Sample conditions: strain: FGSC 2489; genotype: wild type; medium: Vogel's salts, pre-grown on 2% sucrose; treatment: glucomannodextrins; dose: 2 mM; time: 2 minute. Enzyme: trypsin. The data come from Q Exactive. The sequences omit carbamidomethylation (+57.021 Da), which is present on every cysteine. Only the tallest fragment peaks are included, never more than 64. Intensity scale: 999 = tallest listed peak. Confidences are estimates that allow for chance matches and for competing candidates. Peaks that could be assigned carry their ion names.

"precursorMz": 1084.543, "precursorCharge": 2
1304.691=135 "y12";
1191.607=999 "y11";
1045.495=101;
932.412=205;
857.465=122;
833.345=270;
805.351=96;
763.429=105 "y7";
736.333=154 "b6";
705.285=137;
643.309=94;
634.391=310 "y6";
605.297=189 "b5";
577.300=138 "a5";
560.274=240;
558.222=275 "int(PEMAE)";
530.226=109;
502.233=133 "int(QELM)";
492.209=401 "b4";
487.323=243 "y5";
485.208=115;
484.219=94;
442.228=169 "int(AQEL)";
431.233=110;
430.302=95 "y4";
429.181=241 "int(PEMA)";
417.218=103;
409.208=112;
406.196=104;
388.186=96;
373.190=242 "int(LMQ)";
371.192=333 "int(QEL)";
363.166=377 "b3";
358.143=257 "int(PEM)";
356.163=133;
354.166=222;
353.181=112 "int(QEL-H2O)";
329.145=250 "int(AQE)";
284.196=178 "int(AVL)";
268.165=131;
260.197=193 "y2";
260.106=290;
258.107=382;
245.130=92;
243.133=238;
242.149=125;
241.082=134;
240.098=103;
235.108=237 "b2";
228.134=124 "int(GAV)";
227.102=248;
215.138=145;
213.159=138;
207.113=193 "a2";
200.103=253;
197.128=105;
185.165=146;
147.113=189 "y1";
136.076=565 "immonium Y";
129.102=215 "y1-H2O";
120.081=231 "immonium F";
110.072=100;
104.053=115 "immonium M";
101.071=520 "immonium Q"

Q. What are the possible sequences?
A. YAQELMQIPEMAEFGAVLK (confidence 99%)

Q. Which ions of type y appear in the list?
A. y1, y2, y4, y5, y6, y7, y11 and y12.

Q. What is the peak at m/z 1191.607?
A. m/z 1191.607 is assigned as y11, that is, the last 11 residues (PEMAEFGAVLK), charge 1+.

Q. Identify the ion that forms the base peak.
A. Identity of m/z 1191.607: y11 - the last 11 residues (PEMAEFGAVLK), charge 1+.

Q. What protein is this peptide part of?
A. Coatomer subunit gamma (NCU01992, Q7SFN9), residues 653 to 671.